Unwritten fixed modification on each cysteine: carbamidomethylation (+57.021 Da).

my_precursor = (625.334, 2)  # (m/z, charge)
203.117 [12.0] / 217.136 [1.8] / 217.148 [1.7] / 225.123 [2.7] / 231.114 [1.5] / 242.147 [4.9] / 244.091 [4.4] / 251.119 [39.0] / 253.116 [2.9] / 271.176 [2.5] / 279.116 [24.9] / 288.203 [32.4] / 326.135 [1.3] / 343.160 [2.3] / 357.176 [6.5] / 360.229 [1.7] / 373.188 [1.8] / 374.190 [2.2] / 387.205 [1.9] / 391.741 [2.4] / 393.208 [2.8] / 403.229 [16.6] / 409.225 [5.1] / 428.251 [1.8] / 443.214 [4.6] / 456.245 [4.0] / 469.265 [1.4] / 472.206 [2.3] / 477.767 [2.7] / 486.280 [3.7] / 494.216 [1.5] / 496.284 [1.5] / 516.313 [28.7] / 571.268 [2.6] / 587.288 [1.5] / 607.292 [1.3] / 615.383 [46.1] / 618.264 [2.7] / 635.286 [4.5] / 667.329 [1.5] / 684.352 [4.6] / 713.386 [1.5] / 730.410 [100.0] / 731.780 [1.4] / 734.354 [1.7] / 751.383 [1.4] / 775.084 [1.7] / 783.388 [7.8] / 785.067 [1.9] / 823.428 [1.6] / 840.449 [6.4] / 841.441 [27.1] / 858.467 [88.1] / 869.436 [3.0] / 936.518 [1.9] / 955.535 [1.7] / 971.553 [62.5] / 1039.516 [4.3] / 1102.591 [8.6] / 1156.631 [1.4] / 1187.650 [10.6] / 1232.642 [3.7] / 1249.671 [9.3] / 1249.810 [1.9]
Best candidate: FMLQDVIDLR [0.50]; or FMLQDVLDLR [0.50]
Precursor neutral mass: 1248.653 Da
Fragment ions under the best match: y2 288.203; y3 403.229; y4 516.313; y5 615.383; y6 730.410; y7 858.467; y8 971.553; y8²⁺ 486.280; y9 1102.591; b2 279.116; b5 635.286; b6 734.354; y2-NH3 271.176; y6-NH3 713.386; y7-H2O 840.449; y7-NH3 841.441; y8-NH3²⁺ 477.767; b3-H2O 374.190; b5-NH3 618.264; a2 251.119; a5 607.292; internal QD 244.091; internal QDV 343.160; internal LQD 357.176; internal MLQ 373.188; internal DVID 443.214; internal LQDV 456.245

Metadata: This sample is of Homo sapiens origin. The sample was digested using trypsin. Acquisition instrument: Q Exactive. These are deconvoluted peaks, so an ion of higher charge, the precursor included, can appear at its 1+ m/z.